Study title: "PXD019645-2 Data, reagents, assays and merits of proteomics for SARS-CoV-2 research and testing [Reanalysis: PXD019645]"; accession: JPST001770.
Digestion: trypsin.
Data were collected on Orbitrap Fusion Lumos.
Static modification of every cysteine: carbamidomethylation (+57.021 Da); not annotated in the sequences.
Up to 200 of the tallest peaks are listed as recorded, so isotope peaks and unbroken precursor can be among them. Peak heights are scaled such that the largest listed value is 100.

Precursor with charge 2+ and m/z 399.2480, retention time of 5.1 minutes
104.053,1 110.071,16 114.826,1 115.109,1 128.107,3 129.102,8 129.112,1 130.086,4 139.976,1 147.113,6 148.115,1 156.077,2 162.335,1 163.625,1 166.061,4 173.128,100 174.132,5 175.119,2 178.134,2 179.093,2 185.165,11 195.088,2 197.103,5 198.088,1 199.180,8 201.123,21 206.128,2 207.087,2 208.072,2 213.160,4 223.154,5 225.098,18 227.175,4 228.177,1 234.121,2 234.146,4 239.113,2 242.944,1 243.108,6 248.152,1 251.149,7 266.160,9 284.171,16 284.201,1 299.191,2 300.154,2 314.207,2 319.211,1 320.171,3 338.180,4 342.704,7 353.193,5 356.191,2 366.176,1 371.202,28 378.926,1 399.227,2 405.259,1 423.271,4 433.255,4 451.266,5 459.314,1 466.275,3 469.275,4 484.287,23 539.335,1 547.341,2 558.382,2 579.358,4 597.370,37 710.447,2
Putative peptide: SLLISHK, probability 0.99
PTMs: none | Matched intensity: 76% | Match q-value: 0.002 | Order not fixed by the main ion series: none
Ion assignments: y1 (147.113); y2 (284.171); y3 (371.202); y4 (484.287); y5 (597.370); y5(2+) (299.191); y6 (710.447); b2 (201.123); b3 (314.207); y1-18 (129.102); y1-17 (130.086); y2-18 (266.160); y3-18 (353.193); y4-18 (466.275); y5-18 (579.358); a2 (173.128); internal SH-28 (197.103); internal LL-28 (199.180); internal SH-18 (207.087); internal SH (225.098); internal LL (227.175); internal ISH-18 (320.171); internal ISH (338.180); internal LISH (451.266); imm. H (110.071); y1 isotope (148.115); a2 isotope (174.132); internal LL isotope (228.177)